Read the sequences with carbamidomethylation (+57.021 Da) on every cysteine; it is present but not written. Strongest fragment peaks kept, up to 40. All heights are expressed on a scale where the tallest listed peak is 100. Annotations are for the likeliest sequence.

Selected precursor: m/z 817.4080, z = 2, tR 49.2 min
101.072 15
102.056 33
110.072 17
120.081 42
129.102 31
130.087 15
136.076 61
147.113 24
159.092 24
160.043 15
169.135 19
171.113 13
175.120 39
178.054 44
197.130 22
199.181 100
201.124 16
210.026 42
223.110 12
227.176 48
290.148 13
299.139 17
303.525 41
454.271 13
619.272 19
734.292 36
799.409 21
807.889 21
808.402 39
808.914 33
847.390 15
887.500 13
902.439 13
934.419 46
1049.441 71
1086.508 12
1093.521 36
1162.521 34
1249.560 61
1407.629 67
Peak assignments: {"y1": 175.120, "y2": 290.148, "y5": 619.272, "y6": 734.292, "y7": 847.390, "y8": 934.419, "y9": 1049.441, "y10": 1162.521, "y11": 1249.560, "y13": 1407.629, "b2": 227.176, "b5-H2O": 454.271, "a2": 199.181, "parent-H2O^2": 808.402, "internal LG": 171.113, "internal SL": 201.124, "immonium E": 102.056}
Possible identities:
1) ILGTSLDSIDEAEDR | 99%
Modifications: none
Molecular formula: C67H112N18O29
Cleavages seen: 10 of 14
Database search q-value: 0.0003
Precursor neutral mass: 1632.801 Da
Order not shown by the fragments: G3-T4, E11-E13

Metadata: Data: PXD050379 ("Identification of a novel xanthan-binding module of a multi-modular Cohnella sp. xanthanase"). The sample was taken from Cohnella sp. Experimental condition: strain: 56 VKM B-36720; genome: JAZDQE000000000; material: culture supernatant (secretome); extract: in-gel tryptic digest. Proteins were cut into peptides with trypsin. Mass spectrometer: Q Exactive HF. Fragmentation method: HCD.